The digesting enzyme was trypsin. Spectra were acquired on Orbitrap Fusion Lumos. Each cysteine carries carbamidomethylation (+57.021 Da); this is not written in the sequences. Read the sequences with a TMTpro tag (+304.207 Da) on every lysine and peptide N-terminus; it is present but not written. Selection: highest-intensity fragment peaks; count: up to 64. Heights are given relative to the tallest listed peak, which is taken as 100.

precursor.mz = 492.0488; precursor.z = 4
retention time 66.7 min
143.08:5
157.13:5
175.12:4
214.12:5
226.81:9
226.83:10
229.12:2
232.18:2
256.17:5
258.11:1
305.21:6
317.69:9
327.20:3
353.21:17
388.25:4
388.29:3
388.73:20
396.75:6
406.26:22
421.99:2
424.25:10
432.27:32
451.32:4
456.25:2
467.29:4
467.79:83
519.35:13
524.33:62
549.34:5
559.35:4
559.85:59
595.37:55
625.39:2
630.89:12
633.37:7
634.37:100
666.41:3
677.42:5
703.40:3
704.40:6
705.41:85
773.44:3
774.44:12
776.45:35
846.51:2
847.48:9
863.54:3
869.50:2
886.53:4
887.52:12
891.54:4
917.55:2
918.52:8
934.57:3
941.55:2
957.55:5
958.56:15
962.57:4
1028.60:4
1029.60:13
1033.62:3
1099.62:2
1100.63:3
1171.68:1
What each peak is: internal AA 143.08; y1+ 175.12; internal AAA 214.12; internal LD 229.12; internal AAL 256.17; internal DAA 258.11; tag ion 305.21; internal AAAL 327.20; y4++ 396.75; b1+ 406.26; y5++ 432.27; y6++ 467.79; b2+ 519.35; y7++ 524.33; y8++ 559.85; y9++ 595.37; y10++ 630.89; b3+ 634.37; y11++ 666.41; a4+ 677.42; b4+ 705.41; b5+ 776.45; y5-NH3+ 846.51; b6+ 847.48; y5+ 863.54; b13-NH3++ 887.52; y6-NH3+ 917.55; b7+ 918.52; y6+ 934.57
Candidate peptides:
1. TLDAAAALAAANKR (0.99)
Modified residues: only the fixed ones; Formula: C73[13C]14H151N21[15N]4O25; Calculated monoisotopic mass: 1964.1664 Da; Backbone bonds with an ion: 11 of 13; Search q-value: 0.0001; Precursor neutral mass: 1964.166 Da; Order taken from the database: A11-K13